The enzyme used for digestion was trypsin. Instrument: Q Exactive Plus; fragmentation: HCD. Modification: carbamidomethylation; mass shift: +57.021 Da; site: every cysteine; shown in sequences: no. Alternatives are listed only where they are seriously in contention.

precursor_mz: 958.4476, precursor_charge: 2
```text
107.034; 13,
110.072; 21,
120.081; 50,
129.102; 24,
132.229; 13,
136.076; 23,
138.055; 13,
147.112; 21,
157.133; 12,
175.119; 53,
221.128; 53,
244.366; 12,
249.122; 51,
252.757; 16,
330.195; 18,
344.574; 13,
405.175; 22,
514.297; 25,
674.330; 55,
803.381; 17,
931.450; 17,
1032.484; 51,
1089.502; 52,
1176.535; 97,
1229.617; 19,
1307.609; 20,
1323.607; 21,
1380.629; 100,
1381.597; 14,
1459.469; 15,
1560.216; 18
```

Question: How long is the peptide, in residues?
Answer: Its length is 17 residues.

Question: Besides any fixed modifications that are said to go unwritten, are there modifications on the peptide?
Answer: No, nothing to report.

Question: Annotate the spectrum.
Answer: [(175.119, "y1"), (514.297, "y4"), (674.330, "y5"), (803.381, "y6"), (1032.484, "y8"), (1089.502, "y9"), (1176.535, "y10"), (1323.607, "y11"), (1380.629, "y12"), (249.122, "b2"), (405.175, "b4-H2O"), (221.128, "a2"), (120.081, "Imm-F")]

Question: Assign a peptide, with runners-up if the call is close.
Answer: TFSSLGFSGTQECPELR (99%)

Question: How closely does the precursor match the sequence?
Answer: Calculated m/z 958.4464 implies an error of +1.3 ppm.

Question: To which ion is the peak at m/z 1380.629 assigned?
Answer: Ion: y12. m/z: 1380.629. Corresponds to the last 12 residues (GFSGTQECPELR), charge 1+.